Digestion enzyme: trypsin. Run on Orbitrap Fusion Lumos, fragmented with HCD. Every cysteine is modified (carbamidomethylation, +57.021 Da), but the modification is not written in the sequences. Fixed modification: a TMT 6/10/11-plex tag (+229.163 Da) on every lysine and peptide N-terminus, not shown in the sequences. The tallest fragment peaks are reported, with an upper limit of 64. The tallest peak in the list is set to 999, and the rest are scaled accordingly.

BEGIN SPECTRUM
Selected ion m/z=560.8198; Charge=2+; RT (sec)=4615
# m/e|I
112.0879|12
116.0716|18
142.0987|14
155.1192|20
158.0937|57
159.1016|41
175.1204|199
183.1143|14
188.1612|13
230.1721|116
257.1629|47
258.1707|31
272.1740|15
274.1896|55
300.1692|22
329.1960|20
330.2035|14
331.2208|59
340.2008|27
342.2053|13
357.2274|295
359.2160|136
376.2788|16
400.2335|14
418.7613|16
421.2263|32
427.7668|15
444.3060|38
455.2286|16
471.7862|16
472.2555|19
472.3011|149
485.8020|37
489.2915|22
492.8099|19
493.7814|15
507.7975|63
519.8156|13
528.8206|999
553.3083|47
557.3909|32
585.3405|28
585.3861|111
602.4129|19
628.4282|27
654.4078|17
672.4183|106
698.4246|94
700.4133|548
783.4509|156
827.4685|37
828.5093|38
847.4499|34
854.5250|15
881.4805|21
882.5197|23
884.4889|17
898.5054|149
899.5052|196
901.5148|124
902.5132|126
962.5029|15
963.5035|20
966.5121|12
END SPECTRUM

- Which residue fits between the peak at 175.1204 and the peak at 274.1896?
  The two peaks differ by 99.0692; this matches valine (V), residue mass 99.0684.

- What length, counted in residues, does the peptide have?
  It has 7 residues.

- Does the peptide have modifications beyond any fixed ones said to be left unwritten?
  Yes, as follows: oxidation on M5.

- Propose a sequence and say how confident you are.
  1. ELLDM[Oxidation]VR, 0.99

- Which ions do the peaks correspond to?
  528.8206	prec-CH4SO++
700.4133	b4+
357.2274	y3-CH4SO+
175.1204	y1+
783.4509	b5-CH4SO+
472.3011	b2+
359.2160	b1+
230.1721	intact tag
585.3861	b3+
672.4183	a4+
698.4246	y6-CH4SO+
331.2208	a1+
158.0937	y1-NH3+
274.1896	y2+
257.1629	y2-NH3+
444.3060	a2+
847.4499	b5+
421.2263	y3+
557.3909	a3+
585.3405	y5-CH4SO+
882.5197	b6-CH4SO+
472.2555	y4-CH4SO+
342.2053	int LLD
112.0879	imm. R-NH3

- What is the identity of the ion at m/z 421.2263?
  m/z 421.2263 corresponds to y3+, i.e. the last 3 residues (MVR), charge 1+.

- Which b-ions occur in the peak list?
  b1, b2, b3, b4 and b5.